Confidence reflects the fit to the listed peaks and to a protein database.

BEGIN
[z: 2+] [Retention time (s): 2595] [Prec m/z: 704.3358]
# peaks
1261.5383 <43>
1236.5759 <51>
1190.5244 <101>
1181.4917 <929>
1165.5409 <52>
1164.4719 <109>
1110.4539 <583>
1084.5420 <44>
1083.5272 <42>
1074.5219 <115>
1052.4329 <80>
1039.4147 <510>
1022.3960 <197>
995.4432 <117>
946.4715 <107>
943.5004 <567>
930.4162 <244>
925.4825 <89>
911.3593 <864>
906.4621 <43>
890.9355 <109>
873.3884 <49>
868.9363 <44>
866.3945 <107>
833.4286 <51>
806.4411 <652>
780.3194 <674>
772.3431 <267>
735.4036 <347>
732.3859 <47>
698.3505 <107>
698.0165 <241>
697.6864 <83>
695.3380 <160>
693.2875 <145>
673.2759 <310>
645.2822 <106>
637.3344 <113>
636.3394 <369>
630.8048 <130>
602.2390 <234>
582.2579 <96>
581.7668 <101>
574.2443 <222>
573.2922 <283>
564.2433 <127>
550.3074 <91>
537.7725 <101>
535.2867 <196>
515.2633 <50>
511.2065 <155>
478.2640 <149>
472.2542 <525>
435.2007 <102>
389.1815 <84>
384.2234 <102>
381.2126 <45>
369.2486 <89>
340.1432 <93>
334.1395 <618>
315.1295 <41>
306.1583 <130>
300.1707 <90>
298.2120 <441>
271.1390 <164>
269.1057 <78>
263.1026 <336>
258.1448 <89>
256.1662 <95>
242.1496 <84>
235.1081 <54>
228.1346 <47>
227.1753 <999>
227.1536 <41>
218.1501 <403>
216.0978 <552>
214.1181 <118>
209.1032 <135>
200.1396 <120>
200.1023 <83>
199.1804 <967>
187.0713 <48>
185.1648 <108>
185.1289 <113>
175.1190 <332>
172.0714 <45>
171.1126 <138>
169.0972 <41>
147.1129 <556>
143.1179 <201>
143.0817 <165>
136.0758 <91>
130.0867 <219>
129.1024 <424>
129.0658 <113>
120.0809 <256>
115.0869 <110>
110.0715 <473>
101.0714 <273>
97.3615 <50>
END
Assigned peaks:
y(1) 147.11
y(2) 218.15
y(3) 381.21
y(4) 478.26
y(5) 535.29
y(6) 636.34
y(7) 735.40
y(8) 806.44
y(9) 943.50
y(9)²⁺ 472.25
y(10)²⁺ 537.77
y(11)²⁺ 573.29
y(12)²⁺ 630.80
b(2) 263.10
b(3) 334.14
b(5) 602.24
b(6) 673.28
b(7) 772.34
b(8) 873.39
b(9) 930.42
b(11) 1190.52
y(1)-H2O 129.10
y(1)-NH3 130.09
y(2)-H2O 200.14
y(9)-H2O 925.48
a(2) 235.11
a(5) 574.24
a(6) 645.28
prec-H2O²⁺ 695.34
internal VTG 258.14
internal AMH 340.14
internal GPYA 389.18
Imm-H 110.07
Imm-F 120.08
Imm-Y 136.08
Leading candidate: FDAMHAVTGPYAK
Reliability: 90%
Other possibilities: nothing close
PTMs: none
Calculated mass: 1406.6653 Da
Explained intensity: 42%
Bonds covered: 12 of 12
Protein's organism: Paracoccus denitrificans
Order taken from the database: none
Probably co-isolated: AVAGLEADQEFTR, charge 2, m/z 703.85; its peaks: b(2) 171.11, y(1) 175.12, b(3) 242.15, y(7) 866.39, y(8) 995.44, y(10) 1165.54

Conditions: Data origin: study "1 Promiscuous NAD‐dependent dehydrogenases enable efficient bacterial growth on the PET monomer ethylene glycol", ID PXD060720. The sample comes from Paracoccus denitrificans SD1. Digestion enzyme: trypsin. Run on Orbitrap Exploris 480, fragmented with HCD.